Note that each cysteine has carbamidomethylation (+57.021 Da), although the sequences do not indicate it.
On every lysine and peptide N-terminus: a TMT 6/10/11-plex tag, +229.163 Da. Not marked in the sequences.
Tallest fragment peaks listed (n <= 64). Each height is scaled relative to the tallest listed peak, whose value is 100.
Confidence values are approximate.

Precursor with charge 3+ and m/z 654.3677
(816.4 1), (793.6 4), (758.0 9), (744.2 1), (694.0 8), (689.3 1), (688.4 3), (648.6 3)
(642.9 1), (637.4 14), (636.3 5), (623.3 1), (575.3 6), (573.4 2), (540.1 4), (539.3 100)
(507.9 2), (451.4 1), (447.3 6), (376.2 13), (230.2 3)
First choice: RQEEELMQLQAK (confidence 0.99)
Modified residues: only the fixed ones
Chemical formula: C78[13C]8H147N21[15N]2O26S
Backbone bonds with an ion: 5 of 11
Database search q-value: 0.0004
Protein: Tyrosine-protein phosphatase non-receptor type 13 (PTPN13, Q12923)
Residues: 482-493
Residues whose order the peaks leave open: R1-M7
Annotated peaks: 637.4 b8++, 376.2 y1+, 758.0 b10++, 694.0 b9++, 447.3 y2+, 575.3 y3+, 793.6 b11++, 688.4 y4+, 648.6 parent-H2O+++, 573.4 b7++, 689.3 y4+ 13C, 816.4 y5+

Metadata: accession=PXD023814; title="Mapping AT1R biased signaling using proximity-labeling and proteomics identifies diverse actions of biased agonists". Sample: Homo sapiens. Sample conditions: material: cells (streptavidin-enriched proximity-labeled proteins); genotype: doxycycline-inducible AT1R-APEX overexpression; extract: biotin-streptavidin enrichment; method: TMT multiplexed labeling, Orbitrap. Protease used: trypsin. The method of fragmentation was CID. Expect fragment mass errors of up to 0.5 m/z.